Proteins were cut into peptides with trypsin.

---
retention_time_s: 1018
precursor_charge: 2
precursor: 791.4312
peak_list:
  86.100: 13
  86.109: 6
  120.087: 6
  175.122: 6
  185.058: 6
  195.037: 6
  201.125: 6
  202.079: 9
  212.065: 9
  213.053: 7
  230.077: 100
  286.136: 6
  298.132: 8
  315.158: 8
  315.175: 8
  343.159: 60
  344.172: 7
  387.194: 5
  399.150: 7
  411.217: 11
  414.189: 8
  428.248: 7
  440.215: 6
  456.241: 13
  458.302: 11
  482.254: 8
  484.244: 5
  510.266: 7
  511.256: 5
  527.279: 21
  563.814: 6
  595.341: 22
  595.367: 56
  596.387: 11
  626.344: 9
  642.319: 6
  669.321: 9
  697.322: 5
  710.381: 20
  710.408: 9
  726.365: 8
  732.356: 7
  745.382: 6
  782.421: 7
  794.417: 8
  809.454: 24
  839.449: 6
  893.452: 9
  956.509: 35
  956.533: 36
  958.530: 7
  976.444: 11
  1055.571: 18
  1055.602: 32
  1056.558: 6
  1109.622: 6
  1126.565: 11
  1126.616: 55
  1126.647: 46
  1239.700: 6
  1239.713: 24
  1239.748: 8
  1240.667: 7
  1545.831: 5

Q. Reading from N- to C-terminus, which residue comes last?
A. Arginine (R)

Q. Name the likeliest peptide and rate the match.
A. DNLIAVFVDHGLLR (confidence 99%)

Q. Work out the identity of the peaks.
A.
- y_1, 175.122
- a_2, 202.079
- b_2-H2O, 212.065
- b_2-NH3, 213.053
- b_2, 230.077
- a_3, 315.158
- b_3, 343.159
- a_4, 428.248
- b_4, 456.241
- y_4, 458.302
- b_5-NH3, 510.266
- b_5, 527.279
- y_10++, 563.814
- y_5, 595.367
- b_6, 626.344
- y_6, 710.381
- precursor-H2O++, 782.421
- y_7, 809.454
- y_8, 956.533
- y_9, 1055.602
- y_10-NH3, 1109.622
- y_10, 1126.647
- y_11, 1239.713

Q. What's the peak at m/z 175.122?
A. The peak at m/z 175.122 comes from y_1, that is, the last residue (R), charge 1+.